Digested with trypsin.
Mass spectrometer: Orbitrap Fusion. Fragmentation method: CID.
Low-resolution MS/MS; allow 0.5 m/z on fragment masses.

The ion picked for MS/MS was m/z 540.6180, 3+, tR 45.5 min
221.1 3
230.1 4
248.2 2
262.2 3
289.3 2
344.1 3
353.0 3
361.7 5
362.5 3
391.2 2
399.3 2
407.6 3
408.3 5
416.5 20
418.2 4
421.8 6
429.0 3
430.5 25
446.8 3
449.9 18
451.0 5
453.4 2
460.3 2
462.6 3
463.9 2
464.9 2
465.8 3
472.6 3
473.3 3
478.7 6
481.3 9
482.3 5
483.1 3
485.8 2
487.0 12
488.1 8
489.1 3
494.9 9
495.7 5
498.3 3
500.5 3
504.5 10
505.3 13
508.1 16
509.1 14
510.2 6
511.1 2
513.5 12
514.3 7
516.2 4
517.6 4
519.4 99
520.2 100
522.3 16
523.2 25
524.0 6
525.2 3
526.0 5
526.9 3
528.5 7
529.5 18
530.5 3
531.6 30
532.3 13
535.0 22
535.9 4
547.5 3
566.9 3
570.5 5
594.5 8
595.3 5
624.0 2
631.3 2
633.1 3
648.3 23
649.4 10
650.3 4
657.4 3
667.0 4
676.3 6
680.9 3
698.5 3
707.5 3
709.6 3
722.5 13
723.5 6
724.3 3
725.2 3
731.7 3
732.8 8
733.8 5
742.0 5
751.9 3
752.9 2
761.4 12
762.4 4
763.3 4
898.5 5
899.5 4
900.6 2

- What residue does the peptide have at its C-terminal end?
  Residue: arginine (R).

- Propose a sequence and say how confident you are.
  (+229.16)-NHLQHLC(+57.02)AQNR, near certain, 99%

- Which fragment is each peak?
  y5 648.3
y6 761.4
y7 898.5
y7(2+) 449.9
b2 481.3
b3 594.5
b4 722.5
b5(2+) 430.5
b6(2+) 487.0
p-H2O(3+) 535.0
y5 isotope 649.4
y6 isotope 762.4
y7 isotope 899.5